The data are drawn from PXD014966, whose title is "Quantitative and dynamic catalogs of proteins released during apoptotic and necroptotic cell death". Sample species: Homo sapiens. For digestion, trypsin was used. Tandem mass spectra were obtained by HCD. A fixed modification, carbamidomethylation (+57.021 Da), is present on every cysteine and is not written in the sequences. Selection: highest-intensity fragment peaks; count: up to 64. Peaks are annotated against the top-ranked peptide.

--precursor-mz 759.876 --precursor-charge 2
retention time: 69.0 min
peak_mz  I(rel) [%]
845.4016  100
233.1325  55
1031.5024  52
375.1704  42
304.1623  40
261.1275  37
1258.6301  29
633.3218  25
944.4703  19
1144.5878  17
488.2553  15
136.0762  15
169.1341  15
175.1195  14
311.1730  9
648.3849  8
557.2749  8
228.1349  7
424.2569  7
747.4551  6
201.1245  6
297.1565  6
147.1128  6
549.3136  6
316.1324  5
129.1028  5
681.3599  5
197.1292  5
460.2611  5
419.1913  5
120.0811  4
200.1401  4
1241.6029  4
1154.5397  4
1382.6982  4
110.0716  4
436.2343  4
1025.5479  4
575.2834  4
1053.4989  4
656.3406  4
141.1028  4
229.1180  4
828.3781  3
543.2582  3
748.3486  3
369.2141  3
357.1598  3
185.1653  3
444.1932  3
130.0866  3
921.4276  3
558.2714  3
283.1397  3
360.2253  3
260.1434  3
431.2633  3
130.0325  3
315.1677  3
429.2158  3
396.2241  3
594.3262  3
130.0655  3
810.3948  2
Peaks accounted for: 845.4016 y7, 233.1325 a2, 1031.5024 y9, 375.1704 b3, 304.1623 y2, 261.1275 b2, 1258.6301 y11, 633.3218 y5, 944.4703 y8, 1144.5878 y10, 488.2553 b4, 175.1195 y1, 311.1730 b3-CH4SO, 557.2749 b5-H2O, 228.1349 IN internal, 424.2569 b4-CH4SO, 201.1245 LS internal, 297.1565 NLS-H2O internal, 197.1292 b2-CH4SO, 460.2611 a4, 419.1913 y3, 200.1401 IN-CO internal, 1241.6029 y11-NH3, 575.2834 b5, 656.3406 b6-H2O, 229.1180 ID internal, 828.3781 y7-NH3, 748.3486 y6, 357.1598 b3-H2O, 315.1677 NLS internal
Best hit: M[Oxidation]INLSVPDTIDER, 99%
Theoretical neutral mass: 1517.7396 Da | Backbone bonds with an ion: 10 of 12 | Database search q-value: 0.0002 | Measured neutral mass: 1517.737 Da
Probable second peptide in the scan: GAHGIIVVYDVTDQESYANVK (3+, m/z 760.05): 147.1128 y1, 360.2253 y3, 431.2633 y4, 436.2343 b5, 549.3136 b6, 594.3262 y5, 648.3849 b7, 681.3599 y6, 747.4551 b8, 1025.5479 b10, 1154.5397 y10